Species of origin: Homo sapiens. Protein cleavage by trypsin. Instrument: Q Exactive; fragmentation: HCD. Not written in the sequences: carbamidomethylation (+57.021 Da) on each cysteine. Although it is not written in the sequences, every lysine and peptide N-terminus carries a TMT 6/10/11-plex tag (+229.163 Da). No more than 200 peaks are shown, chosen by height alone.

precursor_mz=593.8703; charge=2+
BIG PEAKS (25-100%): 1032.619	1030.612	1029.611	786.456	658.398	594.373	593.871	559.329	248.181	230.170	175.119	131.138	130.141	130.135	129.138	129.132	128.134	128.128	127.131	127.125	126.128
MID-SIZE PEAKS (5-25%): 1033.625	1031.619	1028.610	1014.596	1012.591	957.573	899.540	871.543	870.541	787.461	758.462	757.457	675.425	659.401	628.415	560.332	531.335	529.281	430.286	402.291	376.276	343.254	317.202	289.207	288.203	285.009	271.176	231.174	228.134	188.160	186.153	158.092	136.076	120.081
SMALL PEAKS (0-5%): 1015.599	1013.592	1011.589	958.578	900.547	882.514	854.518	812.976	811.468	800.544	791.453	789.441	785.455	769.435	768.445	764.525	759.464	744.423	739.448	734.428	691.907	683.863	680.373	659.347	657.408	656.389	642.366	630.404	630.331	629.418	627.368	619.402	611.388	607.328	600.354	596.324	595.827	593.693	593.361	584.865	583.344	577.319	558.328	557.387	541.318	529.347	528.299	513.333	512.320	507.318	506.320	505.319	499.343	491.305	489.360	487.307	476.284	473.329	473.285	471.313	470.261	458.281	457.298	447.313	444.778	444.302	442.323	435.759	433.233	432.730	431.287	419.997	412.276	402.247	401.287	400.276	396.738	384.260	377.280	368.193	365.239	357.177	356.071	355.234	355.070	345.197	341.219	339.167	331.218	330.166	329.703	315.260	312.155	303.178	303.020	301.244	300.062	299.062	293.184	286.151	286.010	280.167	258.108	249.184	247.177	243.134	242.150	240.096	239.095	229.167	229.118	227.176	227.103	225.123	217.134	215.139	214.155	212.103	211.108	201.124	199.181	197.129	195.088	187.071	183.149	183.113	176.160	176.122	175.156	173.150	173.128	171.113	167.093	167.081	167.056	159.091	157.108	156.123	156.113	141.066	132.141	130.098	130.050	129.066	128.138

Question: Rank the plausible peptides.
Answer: SIEVQLLR - high

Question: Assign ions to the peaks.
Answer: 126.128 -> tag reporter | 127.125 -> tag reporter | 127.131 -> tag reporter | 128.128 -> tag reporter | 128.134 -> tag reporter | 128.138 -> tag reporter | 129.132 -> tag reporter | 129.138 -> tag reporter | 130.135 -> tag reporter | 130.141 -> tag reporter | 131.138 -> tag reporter | 132.141 -> tag reporter iso1 | 157.108 -> y_1-18 | 158.092 -> y_1-17 | 175.119 -> y_1 | 176.122 -> y_1 iso1 | 199.181 -> internal-LL-28 | 201.124 -> internal-EV-28 | 211.108 -> internal-EV-18 | 214.155 -> internal-QL-28 | 215.139 -> internal-IE-28 | 225.123 -> internal-IE-18 | 227.176 -> internal-LL | 228.134 -> internal-VQ | 229.118 -> internal-EV | 230.170 -> whole tag | 231.174 -> whole tag iso1 | 242.150 -> internal-QL | 243.134 -> internal-IE | 271.176 -> y_2-17 | 288.203 -> y_2 | 289.207 -> a_1 | 317.202 -> b_1 | 339.167 -> internal-EVQ-18 | 341.219 -> internal-VQL | 355.234 -> internal-QLL | 357.177 -> internal-EVQ | 384.260 -> y_3-17 | 401.287 -> y_3 | 402.291 -> a_2 | 412.276 -> b_2-18 | 430.286 -> b_2 | 431.287 -> b_2 iso1 | 470.261 -> internal-IEVQ | 512.320 -> y_4-17 | 529.347 -> y_4 | 531.335 -> a_3 | 541.318 -> b_3-18 | 559.329 -> b_3 | 560.332 -> b_3 iso1 | 584.865 -> precursor-18^2 | 593.871 -> precursor^2 | 594.373 -> precursor^2 iso1 | 611.388 -> y_5-17 | 628.415 -> y_5 | 629.418 -> y_5 iso1 | 630.404 -> a_4 | 658.398 -> b_4 | 659.401 -> b_4 iso1 | 739.448 -> y_6-18 | 757.457 -> y_6 | 758.462 -> a_5 | 759.464 -> a_5 iso1 | 768.445 -> b_5-18 | 769.435 -> b_5-17 | 786.456 -> b_5 | 787.461 -> b_5 iso1 | 870.541 -> y_7 | 871.543 -> a_6 | 882.514 -> b_6-17 | 899.540 -> b_6 | 900.547 -> b_6 iso1